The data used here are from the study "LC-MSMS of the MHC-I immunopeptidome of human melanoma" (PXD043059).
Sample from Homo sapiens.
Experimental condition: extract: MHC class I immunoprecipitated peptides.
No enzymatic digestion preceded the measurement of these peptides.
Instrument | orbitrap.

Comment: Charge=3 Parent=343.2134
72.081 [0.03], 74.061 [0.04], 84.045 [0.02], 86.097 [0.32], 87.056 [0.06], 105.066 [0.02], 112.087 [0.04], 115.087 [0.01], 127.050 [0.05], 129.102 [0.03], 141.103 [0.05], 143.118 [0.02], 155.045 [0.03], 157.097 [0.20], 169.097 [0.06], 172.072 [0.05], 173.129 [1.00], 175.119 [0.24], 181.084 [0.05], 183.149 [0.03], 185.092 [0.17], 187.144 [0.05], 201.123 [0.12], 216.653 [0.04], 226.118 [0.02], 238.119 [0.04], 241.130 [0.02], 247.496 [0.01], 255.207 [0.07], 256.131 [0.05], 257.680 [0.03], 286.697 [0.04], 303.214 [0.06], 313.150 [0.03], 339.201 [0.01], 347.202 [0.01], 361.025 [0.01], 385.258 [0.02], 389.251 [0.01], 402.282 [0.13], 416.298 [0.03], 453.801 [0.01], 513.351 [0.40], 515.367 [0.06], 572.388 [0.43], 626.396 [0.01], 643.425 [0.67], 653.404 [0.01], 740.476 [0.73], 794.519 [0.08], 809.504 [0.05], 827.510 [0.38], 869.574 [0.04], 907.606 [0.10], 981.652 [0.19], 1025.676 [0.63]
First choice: SISPAGIVKR (prob. 0.99)
Modifications: none
Elemental formula: C45H82N14O13
Species: Homo sapiens
Precursor neutral mass: 1026.618 Da
Order not fixed by the main ion series: S1-I2
Fragment assignments: 72.081 (immonium V) | 86.097 (immonium L/I) | 112.087 (immonium R-NH3) | 141.103 (internal PA-CO) | 157.097 (internal SP-CO) | 169.097 (internal PA) | 173.129 (a2) | 175.119 (y1) | 185.092 (internal SP) | 201.123 (b2) | 226.118 (internal PAG) | 238.119 (internal SPA-H2O) | 247.496 (y7^3+) | 256.131 (internal SPA) | 286.697 (y5^2+) | 303.214 (y2) | 313.150 (internal SPAG) | 339.201 (internal PAGI) | 385.258 (y3-NH3) | 402.282 (y3) | 515.367 (y4) | 572.388 (y5) | 626.396 (y6-NH3) | 643.425 (y6) | 740.476 (y7) | 809.504 (y8-H2O) | 827.510 (y8)